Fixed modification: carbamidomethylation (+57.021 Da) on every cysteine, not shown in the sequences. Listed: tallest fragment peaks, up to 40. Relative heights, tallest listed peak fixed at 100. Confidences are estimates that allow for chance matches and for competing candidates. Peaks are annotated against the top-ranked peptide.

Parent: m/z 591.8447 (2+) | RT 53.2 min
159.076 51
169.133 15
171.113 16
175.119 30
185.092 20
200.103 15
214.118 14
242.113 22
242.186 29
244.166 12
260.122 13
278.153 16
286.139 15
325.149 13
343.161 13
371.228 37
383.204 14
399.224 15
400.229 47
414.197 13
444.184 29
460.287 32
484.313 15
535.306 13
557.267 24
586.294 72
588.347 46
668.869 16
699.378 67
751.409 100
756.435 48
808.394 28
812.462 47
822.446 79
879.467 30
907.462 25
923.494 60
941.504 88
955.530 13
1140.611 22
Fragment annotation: 171.113 -> internal IG, 175.119 -> y_1, 242.186 -> b_2, 371.228 -> b_3, 383.204 -> y_4-NH3, 400.229 -> y_4, 484.313 -> b_4, 535.306 -> y_10^2, 586.294 -> y_6, 699.378 -> y_7, 812.462 -> y_8, 923.494 -> y_9-H2O, 941.504 -> y_9
Best candidate: LKEIIGEPAGR (0.99)
Calculated monoisotopic mass: 1181.6768 Da; Intensity explained: 42%; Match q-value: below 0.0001; Measured neutral mass: 1181.675 Da
Another precursor seems to contribute: RGDDLPPGVMK (2+, m/z 592.81): 278.153 -> y_2, 444.184 -> b_4, 557.267 -> b_5, 808.394 -> b_8, 907.462 -> b_9

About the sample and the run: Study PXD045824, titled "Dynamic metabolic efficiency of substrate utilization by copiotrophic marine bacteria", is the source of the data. Organisms in this study: Alteromonas macleodii and Ruegeria pomeroyi DSS-3. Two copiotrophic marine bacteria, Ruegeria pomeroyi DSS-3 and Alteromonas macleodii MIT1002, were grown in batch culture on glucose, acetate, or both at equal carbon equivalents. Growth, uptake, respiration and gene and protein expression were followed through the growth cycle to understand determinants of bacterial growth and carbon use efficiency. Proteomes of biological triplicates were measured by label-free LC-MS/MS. Experimental condition: strain: DSS-3; material: cells; medium: acetate. Proteolysis was carried out with trypsin. Acquired on Orbitrap Fusion.